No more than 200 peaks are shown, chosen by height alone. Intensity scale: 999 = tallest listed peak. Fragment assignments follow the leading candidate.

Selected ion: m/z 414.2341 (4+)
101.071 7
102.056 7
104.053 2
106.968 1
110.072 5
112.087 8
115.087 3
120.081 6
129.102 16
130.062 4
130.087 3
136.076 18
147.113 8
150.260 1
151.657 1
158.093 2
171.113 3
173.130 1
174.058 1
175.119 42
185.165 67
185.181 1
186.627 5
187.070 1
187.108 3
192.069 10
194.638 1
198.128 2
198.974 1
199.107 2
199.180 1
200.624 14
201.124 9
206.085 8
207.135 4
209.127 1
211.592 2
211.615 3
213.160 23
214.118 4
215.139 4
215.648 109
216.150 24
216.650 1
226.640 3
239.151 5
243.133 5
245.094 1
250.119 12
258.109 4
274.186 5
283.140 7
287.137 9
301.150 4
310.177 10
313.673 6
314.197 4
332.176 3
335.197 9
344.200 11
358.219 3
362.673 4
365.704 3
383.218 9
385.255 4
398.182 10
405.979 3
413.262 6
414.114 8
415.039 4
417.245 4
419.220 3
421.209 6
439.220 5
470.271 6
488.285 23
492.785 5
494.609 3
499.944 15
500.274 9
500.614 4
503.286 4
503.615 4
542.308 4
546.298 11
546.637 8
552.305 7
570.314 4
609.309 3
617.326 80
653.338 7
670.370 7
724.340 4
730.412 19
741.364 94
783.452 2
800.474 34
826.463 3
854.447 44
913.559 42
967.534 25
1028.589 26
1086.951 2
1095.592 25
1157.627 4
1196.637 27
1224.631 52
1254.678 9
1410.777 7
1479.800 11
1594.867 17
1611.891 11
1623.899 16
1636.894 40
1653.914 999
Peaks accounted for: y1 (175.119); y3^2 (215.648); y5^2 (344.200); y6 (800.474); y7 (913.559); y8 (1028.589); y9 (1157.627); y10 (1254.678); y11 (1410.777); b3^2 (200.624); b5^2 (313.673); b6 (741.364); b7 (854.447); b8 (967.534); b9 (1095.592); b10 (1224.631); b12 (1479.800); y1-17 (158.093); y2-17 (314.197); y3-17^2 (207.135); y4-17 (542.308); y5-17 (670.370); y5-18^2 (335.197); y6-17 (783.452); y9-18^2 (570.314); b3-17 (383.218); b5-17 (609.309); b6-17 (724.340); b6-17^2 (362.673); a10 (1196.637); precursor (1653.914); imm. Q (101.071); imm. E (102.056); imm. R-17 (112.087); y3^2+i (216.150); y3^2+2i (216.650)
Leading candidate: SRRPEDIIQEVRR
Match confidence: 0.99
PTMs: none
Precursor mass error: +0.1 ppm
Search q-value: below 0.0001
Source protein: tRNA-2-methylthio-N(6)-dimethylallyladenosine synthase (miaB, O31778)
Location: 239-251
Species: Bacillus subtilis

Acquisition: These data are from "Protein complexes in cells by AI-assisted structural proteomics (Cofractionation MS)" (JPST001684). Species: Bacillus subtilis subsp. subtilis str. 168. The study maps protein–protein interactions in Bacillus subtilis by combining in-cell crosslinking MS, co-fractionation MS and AlphaFold-Multimer structure prediction. In this co-fractionation dataset, lysates of cells crosslinked in vivo with DSSO and of untreated cells (three replicates each) were separated by size exclusion chromatography and fractions analysed by label-free LC-MS/MS to compare co-elution profiles. Recorded for this sample: strain: 168. Protease: trypsin. The instrument was Q Exactive.